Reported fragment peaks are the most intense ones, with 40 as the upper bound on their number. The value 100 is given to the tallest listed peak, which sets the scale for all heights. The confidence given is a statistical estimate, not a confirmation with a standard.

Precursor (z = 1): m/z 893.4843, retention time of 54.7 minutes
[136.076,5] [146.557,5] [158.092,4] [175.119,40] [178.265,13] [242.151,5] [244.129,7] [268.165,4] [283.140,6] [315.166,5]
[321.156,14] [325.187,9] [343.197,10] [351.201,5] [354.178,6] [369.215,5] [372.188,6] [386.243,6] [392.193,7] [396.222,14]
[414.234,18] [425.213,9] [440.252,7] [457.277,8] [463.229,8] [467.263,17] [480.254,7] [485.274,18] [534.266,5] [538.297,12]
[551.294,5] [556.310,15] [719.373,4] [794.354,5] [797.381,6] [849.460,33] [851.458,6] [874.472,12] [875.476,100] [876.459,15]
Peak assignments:
y1+	175.119
y4+	480.254
y5+	551.294
b3+	242.151
b4+	343.197
b5+	414.234
b6+	485.274
b7+	556.310
b8+	719.373
y4-NH3+	463.229
y5-NH3+	534.266
b4-H2O+	325.187
b5-H2O+	396.222
b6-H2O+	467.263
b7-H2O+	538.297
a5+	386.243
a6+	457.277
precursor-H2O+	875.476
precursor-NH3+	876.459
int TAA	244.129
int TAAA	315.166
imm Y	136.076
Peptide call: AGLTAAAYR, probability 99%
Monoisotopic mass: 892.4767 Da
Mass error: +0.4 ppm
Explained intensity: 69%
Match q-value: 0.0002
From protein: NADH dehydrogenase [ubiquinone] 1 alpha subcomplex subunit 11 (NDUFA11, Q86Y39)
Species: Homo sapiens

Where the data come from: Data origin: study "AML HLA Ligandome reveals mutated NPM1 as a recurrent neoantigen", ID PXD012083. Organism: Homo sapiens. Recorded for this sample: clinical group: acute myeloid leukemia; extract: HLA-bound peptides (immunoprecipitation). Take into account that no protease digestion was applied to these peptides. Peptide fragmentation: HCD.